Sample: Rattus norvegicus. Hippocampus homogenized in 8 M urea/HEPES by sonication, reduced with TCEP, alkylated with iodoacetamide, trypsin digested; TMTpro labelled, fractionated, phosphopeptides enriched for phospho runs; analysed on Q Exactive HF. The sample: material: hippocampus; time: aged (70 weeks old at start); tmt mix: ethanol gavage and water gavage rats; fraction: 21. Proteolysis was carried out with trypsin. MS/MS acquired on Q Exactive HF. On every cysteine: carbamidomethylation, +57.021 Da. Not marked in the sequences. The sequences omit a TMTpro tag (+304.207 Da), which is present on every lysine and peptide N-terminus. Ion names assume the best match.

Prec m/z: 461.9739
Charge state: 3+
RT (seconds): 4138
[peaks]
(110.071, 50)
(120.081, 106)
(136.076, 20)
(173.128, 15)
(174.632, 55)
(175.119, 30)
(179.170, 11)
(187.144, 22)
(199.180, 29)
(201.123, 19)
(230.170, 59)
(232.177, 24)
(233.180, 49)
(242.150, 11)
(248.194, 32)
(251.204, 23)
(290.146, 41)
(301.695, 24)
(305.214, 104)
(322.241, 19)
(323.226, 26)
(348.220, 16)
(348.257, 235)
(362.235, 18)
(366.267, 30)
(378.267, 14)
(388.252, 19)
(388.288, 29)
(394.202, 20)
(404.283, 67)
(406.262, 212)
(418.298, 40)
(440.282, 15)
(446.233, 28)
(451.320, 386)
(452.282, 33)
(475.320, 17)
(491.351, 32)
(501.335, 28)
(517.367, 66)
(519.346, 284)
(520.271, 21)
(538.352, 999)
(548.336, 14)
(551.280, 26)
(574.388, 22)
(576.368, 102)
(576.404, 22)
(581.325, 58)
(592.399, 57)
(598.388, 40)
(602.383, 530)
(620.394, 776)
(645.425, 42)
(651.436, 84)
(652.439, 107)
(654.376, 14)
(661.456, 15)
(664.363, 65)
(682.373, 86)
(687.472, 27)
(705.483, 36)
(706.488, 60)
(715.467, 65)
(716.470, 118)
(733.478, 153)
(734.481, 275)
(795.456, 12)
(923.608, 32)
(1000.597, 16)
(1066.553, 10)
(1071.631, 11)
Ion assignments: 173.128 IS-CO internal; 201.123 IS internal; 305.214 intact tag; 378.267 a1; 406.262 b1; 451.320 y1; 491.351 a2; 501.335 b2-H2O; 519.346 b2; 538.352 y2; 592.399 a3; 602.383 b3-H2O; 620.394 b3; 651.436 y3; 705.483 a4; 715.467 b4-H2O; 733.478 b4
Sequence: TLTLISK (good); alternatively TLTLLSK (speculative)
Formula: C51[13C]14H116N10[15N]4O17 | Calculated monoisotopic mass: 1382.8994 Da | Precursor error: +0.3 ppm | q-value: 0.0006 | Stretches of unproven order: none